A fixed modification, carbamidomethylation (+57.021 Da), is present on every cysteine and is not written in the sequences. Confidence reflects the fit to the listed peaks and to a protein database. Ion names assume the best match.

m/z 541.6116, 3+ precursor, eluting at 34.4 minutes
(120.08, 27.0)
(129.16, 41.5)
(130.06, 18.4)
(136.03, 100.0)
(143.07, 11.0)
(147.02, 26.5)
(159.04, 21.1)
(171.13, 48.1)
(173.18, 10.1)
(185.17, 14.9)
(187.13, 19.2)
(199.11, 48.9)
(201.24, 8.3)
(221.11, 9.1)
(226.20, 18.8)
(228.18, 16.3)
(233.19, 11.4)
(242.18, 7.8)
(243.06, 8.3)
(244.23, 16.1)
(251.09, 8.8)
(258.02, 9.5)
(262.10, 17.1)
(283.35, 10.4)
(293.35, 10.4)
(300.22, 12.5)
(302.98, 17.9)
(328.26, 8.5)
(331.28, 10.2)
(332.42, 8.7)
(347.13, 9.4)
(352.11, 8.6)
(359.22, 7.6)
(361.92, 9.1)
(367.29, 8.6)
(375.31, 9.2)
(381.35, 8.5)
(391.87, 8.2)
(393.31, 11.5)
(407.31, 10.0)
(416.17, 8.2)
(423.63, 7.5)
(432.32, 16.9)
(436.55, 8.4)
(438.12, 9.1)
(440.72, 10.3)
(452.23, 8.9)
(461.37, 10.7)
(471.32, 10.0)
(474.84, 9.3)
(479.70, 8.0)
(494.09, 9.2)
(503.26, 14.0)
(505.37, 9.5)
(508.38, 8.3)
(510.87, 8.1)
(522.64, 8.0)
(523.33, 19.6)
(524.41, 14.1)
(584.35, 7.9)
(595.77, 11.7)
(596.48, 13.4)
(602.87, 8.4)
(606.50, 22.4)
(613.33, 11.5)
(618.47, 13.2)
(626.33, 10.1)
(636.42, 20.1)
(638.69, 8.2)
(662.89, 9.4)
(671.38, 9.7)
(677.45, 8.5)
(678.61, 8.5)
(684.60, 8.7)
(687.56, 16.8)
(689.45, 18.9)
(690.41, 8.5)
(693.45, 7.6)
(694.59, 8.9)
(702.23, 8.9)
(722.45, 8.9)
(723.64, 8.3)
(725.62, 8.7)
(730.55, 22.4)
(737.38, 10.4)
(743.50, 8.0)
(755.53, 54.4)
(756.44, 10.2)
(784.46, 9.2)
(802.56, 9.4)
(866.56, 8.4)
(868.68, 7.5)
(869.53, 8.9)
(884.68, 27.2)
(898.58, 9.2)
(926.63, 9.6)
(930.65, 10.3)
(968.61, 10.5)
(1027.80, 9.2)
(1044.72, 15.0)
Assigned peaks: imm(Y) at 136.03; y1-H2O at 129.16; y1 at 147.02; y11 2+ at 636.42; y6 at 689.45; y2 at 262.10; y9 at 1044.72; y4 or b9 2+ at 503.26; y5 at 618.47; y8 at 930.65; y7 at 802.56; y3 at 375.31; b2 at 221.11; y12 2+ at 702.23; b3 at 352.11; y6 isotope at 690.41
Rank 1: YGMNLNQIADKIDK - 99%
Calculated mass: 1621.8134 Da
Precursor mass error: -0.3 ppm
Bonds covered: 10 of 13
Neutral mass: 1621.813 Da
Order not shown by the fragments: Y1-G2, N4-L5, D10-K11

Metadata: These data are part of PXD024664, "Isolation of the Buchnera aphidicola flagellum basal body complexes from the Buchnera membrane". The analysed material came from Buchnera aphidicola str. APS (Acyrthosiphon pisum). Recorded for this sample: strain: APS (symbiont of Acyrthosiphon pisum); material: Buchnera cells isolated from pea aphids; host: Acyrthosiphon pisum line LSR1, 4th instar. Protein digestion was performed with trypsin. Spectra were acquired on Orbitrap Fusion. Fragment m/z values are accurate only to about 0.5.